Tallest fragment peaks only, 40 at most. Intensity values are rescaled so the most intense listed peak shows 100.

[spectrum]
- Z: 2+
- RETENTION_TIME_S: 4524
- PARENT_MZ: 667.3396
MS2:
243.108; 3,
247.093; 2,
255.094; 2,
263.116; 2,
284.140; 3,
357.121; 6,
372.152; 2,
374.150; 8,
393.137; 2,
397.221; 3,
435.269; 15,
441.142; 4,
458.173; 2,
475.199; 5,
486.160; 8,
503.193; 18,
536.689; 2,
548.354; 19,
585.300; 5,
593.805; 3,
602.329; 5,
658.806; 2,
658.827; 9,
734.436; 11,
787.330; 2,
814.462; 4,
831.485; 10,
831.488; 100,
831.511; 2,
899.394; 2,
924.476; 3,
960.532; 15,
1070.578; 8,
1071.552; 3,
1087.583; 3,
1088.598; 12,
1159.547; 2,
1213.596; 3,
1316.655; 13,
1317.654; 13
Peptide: MNQEPWLFLR
Estimated confidence: almost certain
Alternative assignments: -
Modified residues: none
Molecular formula: C62H92N16O15S
Share of listed intensity explained: 77%
Bond coverage: 7 of 9
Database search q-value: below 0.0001
Protein match: Electron transport protein SCO1/SenC (Fjoh_2416, A5FH72)
Taxon: Flavobacterium johnsoniae
What each peak is:
- internal NQ, 243.108
- internal PW, 284.140
- b3-NH3+, 357.121
- internal NQE, 372.152
- b3+, 374.150
- internal PWL, 397.221
- y3+, 435.269
- a4+, 475.199
- b4-NH3+, 486.160
- b4+, 503.193
- y4+, 548.354
- precursor-NH3++, 658.827
- y5+, 734.436
- y6-NH3+, 814.462
- y6+, 831.488
- b7+, 899.394
- y7+, 960.532
- y8-H2O+, 1070.578
- y8-NH3+, 1071.552
- y8+, 1088.598
- b9+, 1159.547

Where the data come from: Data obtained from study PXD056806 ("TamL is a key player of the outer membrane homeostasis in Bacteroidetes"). organism=Flavobacterium johnsoniae. Experimental condition: medium: CYE medium. The sample was digested using trypsin. Instrument: timsTOF Pro.